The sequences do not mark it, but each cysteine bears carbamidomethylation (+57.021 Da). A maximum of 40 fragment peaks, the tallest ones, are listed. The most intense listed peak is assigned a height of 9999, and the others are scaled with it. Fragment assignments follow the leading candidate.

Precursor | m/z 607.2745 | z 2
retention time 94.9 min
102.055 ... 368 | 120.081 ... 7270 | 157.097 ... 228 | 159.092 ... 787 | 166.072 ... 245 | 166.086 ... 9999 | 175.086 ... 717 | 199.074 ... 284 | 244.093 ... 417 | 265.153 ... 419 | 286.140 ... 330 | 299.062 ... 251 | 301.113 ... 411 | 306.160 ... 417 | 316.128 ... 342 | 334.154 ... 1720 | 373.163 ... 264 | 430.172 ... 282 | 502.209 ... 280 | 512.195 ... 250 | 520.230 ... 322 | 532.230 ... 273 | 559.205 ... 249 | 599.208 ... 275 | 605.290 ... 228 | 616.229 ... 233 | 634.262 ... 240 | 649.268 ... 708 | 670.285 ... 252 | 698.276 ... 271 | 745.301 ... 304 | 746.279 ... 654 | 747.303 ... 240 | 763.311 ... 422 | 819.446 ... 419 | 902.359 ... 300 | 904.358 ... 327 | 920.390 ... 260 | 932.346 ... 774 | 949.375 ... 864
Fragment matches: 102.055 imm E, 120.081 imm F, 157.097 internal-GV, 159.092 imm W, 166.086 y1, 244.093 internal-EN, 265.153 y2, 301.113 internal-NEG, 306.160 a2, 316.128 internal-WE, 334.154 b2, 373.163 internal-WW, 430.172 internal-WEN, 520.230 b3, 649.268 b4, 745.301 b5-H2O, 746.279 b5-NH3, 763.311 b5, 932.346 b7-NH3, 949.375 b7
Call: FWWENEGVF
Confidence: strong
Lower-ranked matches: none in contention
Calculated monoisotopic mass: 1212.5240 Da | Matched intensity: 82% | Backbone bonds with an ion: 6 of 8 | Organism: Homo sapiens | Termini: one end was not made by the enzyme | Order taken from the database: F1-W2, E6-G7

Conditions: Sampled organism(s): Homo sapiens. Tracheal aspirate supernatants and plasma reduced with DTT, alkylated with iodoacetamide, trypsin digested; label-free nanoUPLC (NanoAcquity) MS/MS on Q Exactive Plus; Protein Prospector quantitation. Experimental condition: material: tracheal aspirate; clinical group: intubated premature infant with lung injury. Proteins were cut into peptides with trypsin. The experiment used HCD for fragmentation.